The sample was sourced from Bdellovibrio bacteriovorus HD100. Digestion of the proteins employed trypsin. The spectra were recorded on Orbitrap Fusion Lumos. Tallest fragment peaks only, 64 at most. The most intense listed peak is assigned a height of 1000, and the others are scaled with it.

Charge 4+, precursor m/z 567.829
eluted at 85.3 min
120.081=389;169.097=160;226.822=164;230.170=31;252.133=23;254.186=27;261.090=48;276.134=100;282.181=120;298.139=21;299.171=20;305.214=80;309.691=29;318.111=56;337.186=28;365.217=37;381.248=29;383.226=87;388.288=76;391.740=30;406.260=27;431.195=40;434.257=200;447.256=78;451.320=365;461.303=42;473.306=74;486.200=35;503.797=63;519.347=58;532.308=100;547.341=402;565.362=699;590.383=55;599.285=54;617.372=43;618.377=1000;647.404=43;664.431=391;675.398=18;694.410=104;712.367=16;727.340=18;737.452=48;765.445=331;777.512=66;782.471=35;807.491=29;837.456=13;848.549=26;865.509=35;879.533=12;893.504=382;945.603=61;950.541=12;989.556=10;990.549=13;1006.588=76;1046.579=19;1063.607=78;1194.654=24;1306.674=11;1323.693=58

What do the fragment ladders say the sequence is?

A precursor at m/z 567.829 with charge 4+ means a neutral mass of 2267.287 Da.

y ladder (C-terminus first), start = water + proton (19.018):
y1 451.320: +432.302 = K(+304.21)
y2 565.362: +114.042 = N
y3 664.431: +99.069 = V
y4 777.512: +113.081 = L/I
y5 848.549: +71.037 = A
y6 945.603: +97.054 = P
Gap from the last y ion to MH+: 1322.69 = an unassigned stretch

b-ion series, N-terminus onward, starting at 1.007 (a proton):
b1 434.257: +433.250 = E with the terminal +304.21
b2 547.341: +113.084 = L/I
b3 618.377: +71.036 = A
b4 765.445: +147.068 = F
b5 893.504: +128.059 = Q
b6 1006.588: +113.084 = L/I
b7 1063.607: +57.019 = G
b8 1194.654: +131.047 = M
b9 1323.693: +129.039 = E

The spectrum matches [TMTpro]-ELAFQIGMEPAIVNK[TMTpro], whose calculated mass is 2267.284 Da. The ladders do not distinguish L from I.

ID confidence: confident, 99%
Fragment assignments:
451.320  y1
565.362  y2
664.431  y3
777.512  y4
848.549  y5
945.603  y6
473.306  y6^2
434.257  b1
547.341  b2
618.377  b3
765.445  b4
893.504  b5
1006.588  b6
1063.607  b7
1194.654  b8
1323.693  b9
647.404  y3-17
989.556  b6-17
1046.579  b7-17
1306.674  b9-17
406.260  a1
519.347  a2
590.383  a3
737.452  a4
865.509  a5
169.097  internal-PA
261.090  internal-ME
276.134  internal-FQ
282.181  internal-PAI
298.139  internal-EPA
299.171  internal-QIG
318.111  internal-GME
381.248  internal-PAIV
431.195  internal-IGME
120.081  imm(F)
305.214  whole tag